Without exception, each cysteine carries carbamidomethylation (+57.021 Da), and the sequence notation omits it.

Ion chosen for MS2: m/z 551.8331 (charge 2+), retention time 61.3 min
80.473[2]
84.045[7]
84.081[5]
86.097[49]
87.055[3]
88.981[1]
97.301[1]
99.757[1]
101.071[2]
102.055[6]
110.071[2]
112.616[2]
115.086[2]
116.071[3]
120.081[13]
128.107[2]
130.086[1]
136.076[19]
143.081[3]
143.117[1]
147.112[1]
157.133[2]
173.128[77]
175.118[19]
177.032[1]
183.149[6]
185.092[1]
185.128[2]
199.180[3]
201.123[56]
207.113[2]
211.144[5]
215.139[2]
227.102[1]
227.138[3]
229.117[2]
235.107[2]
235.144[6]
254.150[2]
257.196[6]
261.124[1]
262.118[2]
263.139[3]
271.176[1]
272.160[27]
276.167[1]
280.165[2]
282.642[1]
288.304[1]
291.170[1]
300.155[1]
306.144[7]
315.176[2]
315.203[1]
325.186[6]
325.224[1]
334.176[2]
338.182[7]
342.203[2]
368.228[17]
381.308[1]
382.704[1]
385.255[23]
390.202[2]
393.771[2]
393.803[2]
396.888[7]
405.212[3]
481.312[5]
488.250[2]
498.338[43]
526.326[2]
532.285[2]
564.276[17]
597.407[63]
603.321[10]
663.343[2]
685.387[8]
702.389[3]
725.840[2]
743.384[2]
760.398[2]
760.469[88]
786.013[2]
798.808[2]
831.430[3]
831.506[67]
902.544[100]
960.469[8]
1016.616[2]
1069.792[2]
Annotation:
86.097  immonium L/I
115.086  internal-AA-CO
136.076  immonium Y
143.081  internal-AA
157.133  internal-LA-CO
173.128  a2
175.118  y1
183.149  internal-LP-CO
185.128  internal-LA
201.123  b2
207.113  internal-AY-CO
211.144  internal-LP
235.107  internal-AY
235.144  internal-YV-CO
254.150  b3-H2O
263.139  internal-YV
271.176  y2-NH3
272.160  b3
306.144  internal-AAY
325.186  b4-H2O
334.176  internal-AYV
368.228  y3-NH3
385.255  y3
405.212  internal-AAYV
481.312  y4-NH3
488.250  b5-H2O
498.338  y4
597.407  y5
760.469  y6
831.506  y7
902.544  y8
Possible identities:
1. SLAAYVLPIR [very high]
PTMs: none; Cleavages seen: 7 of 9; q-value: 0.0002; Source protein: GMP synthase (glutamine-hydrolyzing) (G4M0Y0); Observed mass: 1101.652 Da
Likely also present: LLDLAPSIEVAQQTR, 3+, precursor 551.98. Ions: y2 276.167, b3 342.203, b5 526.326, y4 532.285, y5 603.321, y6 702.389, y7 831.430

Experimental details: Species of origin: Schistosoma mansoni. Recorded for this sample: material: esophageal fragment of adult worm; time: adult, 45 days after mouse infection. Digestion: trypsin. Spectra from Q Exactive HF.